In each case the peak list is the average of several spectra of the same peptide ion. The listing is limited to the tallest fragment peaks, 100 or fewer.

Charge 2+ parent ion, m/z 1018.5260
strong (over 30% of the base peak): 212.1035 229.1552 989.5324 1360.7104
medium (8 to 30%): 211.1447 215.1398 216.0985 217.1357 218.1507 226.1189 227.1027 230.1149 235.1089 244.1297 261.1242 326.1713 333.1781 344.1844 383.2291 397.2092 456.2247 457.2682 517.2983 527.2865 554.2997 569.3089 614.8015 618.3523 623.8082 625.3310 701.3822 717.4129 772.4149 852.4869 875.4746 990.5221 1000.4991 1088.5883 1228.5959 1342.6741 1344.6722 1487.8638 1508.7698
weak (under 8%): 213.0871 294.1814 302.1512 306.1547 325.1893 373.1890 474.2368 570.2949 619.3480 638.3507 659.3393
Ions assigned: 218.1507: y2 +AK, 333.1781: y3 +D, 517.2983: y5 +AI, 618.3523: y6 +T, 717.4129: y7 +V, 875.4746: y9 +SA, 989.5324: y10 +N, 1088.5883: y11 +V, 1360.7104: y14 +GNT, 230.1149: b2 +QT, 212.1035: b2-H2O, 213.0871: b2-NH3, 325.1893: b3-H2O, 326.1713: b3-NH3, 619.3480: y6+i, 990.5221: y10+i
Top hit: QTLWFGNTVNSAVTAIDAK
Confidence: 99%
Modifications: none | Formula: C91H142N24O29 | Share of listed intensity explained: 33% | Cleavages seen: 10 of 18 | Organism: Escherichia coli | Order taken from the database: Q1-T2, L3-F5, G6-T8, S11-A12, A15-I16, A18-K19

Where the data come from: The sample comes from Escherichia coli. Fragment ions were generated by HCD.